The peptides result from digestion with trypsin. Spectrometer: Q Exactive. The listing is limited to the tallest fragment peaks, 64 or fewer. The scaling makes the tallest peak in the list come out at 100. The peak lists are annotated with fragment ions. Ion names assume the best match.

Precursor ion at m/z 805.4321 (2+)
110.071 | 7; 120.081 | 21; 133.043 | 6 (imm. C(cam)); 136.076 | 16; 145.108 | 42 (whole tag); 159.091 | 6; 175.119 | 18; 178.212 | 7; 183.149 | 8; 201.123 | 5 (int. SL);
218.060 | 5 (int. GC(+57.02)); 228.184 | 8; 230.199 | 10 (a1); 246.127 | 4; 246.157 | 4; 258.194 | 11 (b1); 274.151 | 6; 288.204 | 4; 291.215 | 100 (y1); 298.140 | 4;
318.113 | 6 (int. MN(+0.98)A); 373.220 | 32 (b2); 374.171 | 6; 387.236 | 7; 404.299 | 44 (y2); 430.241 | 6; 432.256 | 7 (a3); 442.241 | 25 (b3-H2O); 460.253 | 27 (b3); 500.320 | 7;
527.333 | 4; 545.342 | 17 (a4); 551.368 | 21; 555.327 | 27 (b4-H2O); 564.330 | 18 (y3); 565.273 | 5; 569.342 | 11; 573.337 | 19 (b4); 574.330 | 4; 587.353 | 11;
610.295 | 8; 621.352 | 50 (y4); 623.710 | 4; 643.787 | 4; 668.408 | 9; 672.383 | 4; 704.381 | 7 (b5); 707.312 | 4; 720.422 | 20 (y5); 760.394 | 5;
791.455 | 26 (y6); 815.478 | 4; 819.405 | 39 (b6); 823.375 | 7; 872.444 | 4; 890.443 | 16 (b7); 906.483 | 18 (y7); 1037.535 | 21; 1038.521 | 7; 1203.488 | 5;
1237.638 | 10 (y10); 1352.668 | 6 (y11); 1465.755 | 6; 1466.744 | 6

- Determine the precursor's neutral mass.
  1608.850 Da, obtained as 2 × (m/z − 1.00728).

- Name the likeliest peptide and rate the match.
  (+144.10)-IDSLMN(+0.98)AVGC(+57.02)LK(+144.10)
P(correct): 0.99

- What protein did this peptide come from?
  Outer dense fiber protein 2 (Odf2, A3KGV1), residues 127 to 138; the same sequence is also encoded elsewhere (other genes: 1).

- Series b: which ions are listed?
  b1, b2, b3, b4, b5, b6 and b7.